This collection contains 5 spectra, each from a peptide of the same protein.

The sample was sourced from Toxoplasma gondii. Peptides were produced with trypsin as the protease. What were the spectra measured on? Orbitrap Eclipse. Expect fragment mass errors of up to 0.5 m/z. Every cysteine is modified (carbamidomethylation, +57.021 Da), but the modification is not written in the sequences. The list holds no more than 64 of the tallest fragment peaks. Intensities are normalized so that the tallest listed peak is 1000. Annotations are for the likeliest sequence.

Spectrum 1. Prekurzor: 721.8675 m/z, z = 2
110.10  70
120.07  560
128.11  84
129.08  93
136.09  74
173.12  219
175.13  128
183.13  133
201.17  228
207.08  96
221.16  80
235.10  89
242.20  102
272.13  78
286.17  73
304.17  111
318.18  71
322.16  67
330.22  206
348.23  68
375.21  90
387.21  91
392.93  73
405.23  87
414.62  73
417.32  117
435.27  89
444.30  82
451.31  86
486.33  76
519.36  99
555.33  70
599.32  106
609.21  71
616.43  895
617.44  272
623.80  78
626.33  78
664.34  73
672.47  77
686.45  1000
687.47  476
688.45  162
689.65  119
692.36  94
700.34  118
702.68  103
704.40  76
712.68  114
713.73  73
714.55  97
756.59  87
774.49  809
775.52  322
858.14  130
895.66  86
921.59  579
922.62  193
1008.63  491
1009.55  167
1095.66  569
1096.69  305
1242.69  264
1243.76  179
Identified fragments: y1 = 175.13; y5 = 519.36; y6 = 616.43; y7 = 687.47; y8 = 774.49; y9 = 921.59; y10 = 1008.63; y11 = 1095.66; y12 = 1242.69; y13 2+ = 672.47; b2 = 201.17; b3 = 348.23; b4 = 435.27; y6-NH3 = 599.32; b2-H2O = 183.13; b3-H2O = 330.22; b4-H2O = 417.32; a2 = 173.12; immonium F = 120.07; y6 M+1 = 617.44; y7 M+1 = 688.45; y8 M+1 = 775.52; y9 M+1 = 922.62; y10 M+1 = 1009.55; y11 M+1 = 1096.69; y12 M+1 = 1243.76
Top candidate: VTFSSFSAPSSGLR 0.99

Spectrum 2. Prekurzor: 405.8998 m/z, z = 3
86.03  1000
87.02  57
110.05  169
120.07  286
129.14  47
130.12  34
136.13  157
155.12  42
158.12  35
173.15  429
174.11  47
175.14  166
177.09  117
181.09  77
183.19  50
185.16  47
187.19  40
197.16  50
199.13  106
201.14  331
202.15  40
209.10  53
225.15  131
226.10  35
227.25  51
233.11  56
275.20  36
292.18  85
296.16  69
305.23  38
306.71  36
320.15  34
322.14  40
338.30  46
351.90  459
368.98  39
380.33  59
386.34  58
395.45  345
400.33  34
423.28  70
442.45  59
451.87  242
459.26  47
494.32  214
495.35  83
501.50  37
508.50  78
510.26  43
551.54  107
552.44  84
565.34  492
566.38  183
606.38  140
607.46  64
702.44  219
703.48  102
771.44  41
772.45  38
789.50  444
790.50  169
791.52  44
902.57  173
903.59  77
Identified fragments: y1 = 175.14; y2 = 322.14; y3 = 423.28; y4 = 494.32; y5 = 565.34; y6 = 702.44; y6 2+ = 351.90; y7 = 789.50; y7 2+ = 395.45; y8 = 902.57; y8 2+ = 451.87; y9 2+ = 508.50; b2 = 201.14; y2-NH3 = 305.23; y7-H2O = 771.44; b2-H2O = 183.19; a2 = 173.15; immonium L/I = 86.03; immonium H = 110.05; immonium F = 120.07; y4 M+1 = 495.35; y5 M+1 = 566.38; y6 M+1 = 703.48; y7 M+1 = 790.50; y8 M+1 = 903.59
Top candidate: LSLLSHAATFR 0.99

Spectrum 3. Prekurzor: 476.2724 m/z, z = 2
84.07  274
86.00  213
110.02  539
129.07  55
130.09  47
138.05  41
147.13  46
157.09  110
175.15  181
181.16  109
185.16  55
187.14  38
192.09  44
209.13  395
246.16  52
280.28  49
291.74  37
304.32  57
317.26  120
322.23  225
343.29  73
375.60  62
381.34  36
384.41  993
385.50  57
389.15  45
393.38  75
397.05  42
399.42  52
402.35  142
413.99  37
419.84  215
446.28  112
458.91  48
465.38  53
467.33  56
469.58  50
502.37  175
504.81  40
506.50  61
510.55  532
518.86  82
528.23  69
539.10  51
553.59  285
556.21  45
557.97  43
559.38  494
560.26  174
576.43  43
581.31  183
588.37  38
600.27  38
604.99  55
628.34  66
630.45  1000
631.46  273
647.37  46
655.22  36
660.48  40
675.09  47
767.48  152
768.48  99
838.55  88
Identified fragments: y1 = 175.15; y2 = 246.16; y3 = 317.26; y4 = 446.28; y5 = 559.38; y5 2+ = 280.28; y6 = 630.45; y7 = 767.48; y7 2+ = 384.41; y8 = 838.55; y8 2+ = 419.84; b2 = 185.16; b3 = 322.23; b4 = 393.38; b5 = 506.50; b3-H2O = 304.32; y1-H2O or a2 = 157.09; precursor-H2O 2+ = 467.33; immonium H = 110.02; y5 M+1 = 560.26; y6 M+1 = 631.46
Top candidate: IAHAIEAAR 0.99

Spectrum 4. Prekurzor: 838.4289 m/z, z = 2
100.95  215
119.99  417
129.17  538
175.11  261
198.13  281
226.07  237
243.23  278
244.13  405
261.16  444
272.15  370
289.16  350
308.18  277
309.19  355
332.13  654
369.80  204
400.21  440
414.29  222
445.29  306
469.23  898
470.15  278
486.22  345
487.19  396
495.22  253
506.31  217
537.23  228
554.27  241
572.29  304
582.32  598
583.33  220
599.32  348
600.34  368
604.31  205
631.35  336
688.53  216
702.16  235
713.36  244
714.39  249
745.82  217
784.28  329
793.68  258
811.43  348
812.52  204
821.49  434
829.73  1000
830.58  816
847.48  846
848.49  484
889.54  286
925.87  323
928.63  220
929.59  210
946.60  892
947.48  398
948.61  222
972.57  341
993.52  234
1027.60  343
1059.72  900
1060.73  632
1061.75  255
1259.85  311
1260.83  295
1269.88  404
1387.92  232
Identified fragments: y3 = 332.13; y4 = 445.29; y5 = 631.35; y7 = 847.48; y8 = 946.60; y9 = 1059.72; y11 = 1259.85; y12 = 1387.92; b2 = 289.16; y1-H2O = 129.17; y2-H2O = 243.23; y8-H2O = 928.63; b2-NH3 = 272.15; b3-NH3 = 400.21; b4-H2O = 486.22; b4-NH3 = 487.19; b5-H2O = 599.32; b5-NH3 = 600.34; b6-NH3 = 713.36; b7-H2O = 811.43; y2 or a2 = 261.16; precursor-H2O 2+ = 829.73; b7-H2O M+1 = 812.52; y7 M+1 = 848.49; y8 M+1 = 947.48; y9 M+1 = 1060.73; y11 M+1 = 1260.83
Top candidate: QCQSILVSEWLANK 0.99

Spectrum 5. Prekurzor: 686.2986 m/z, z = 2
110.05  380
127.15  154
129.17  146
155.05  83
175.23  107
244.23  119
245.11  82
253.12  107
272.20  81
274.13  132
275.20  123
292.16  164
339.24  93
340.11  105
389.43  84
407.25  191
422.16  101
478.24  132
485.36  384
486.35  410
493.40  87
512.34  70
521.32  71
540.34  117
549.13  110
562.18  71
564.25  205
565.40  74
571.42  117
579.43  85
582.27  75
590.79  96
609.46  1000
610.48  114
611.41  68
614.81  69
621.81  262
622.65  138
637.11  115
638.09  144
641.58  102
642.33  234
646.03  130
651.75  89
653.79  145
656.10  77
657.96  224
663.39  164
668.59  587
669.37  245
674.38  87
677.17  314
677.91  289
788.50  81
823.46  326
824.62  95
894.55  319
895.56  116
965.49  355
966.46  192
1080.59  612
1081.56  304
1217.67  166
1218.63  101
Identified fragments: y1 = 175.23; y3 = 422.16; y4 = 493.40; y5 = 564.25; y6 = 663.39; y7 = 823.46; y8 = 894.55; y9 = 965.49; y10 = 1080.59; y11 = 1217.67; y11 2+ = 609.46; y12 2+ = 657.96; b2 = 155.05; b3 = 292.16; b4 = 407.25; b5 = 478.24; b6 = 549.13; y2-H2O = 244.23; b3-H2O = 274.13; a2 = 127.15; a6 = 521.32; precursor-H2O 2+ = 677.17; immonium H = 110.05; y5 M+1 = 565.40; y7 M+1 = 824.62; y8 M+1 = 895.56; y9 M+1 = 966.46; y10 M+1 = 1081.56; y11 M+1 = 1218.63
Top candidate: GPHDAACVAACSR 0.99

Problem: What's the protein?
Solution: Uncharacterized protein (TGME49_314265, S8G2Q6).

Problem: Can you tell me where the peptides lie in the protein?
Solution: LSLLSHAATFR (12-22), QCQSILVSEWLANK (27-40), VTFSSFSAPSSGLR (155-168), GPHDAACVAACSR (285-297), IAHAIEAAR (560-568).

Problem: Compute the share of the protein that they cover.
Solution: 61 of its 864 residues (7%).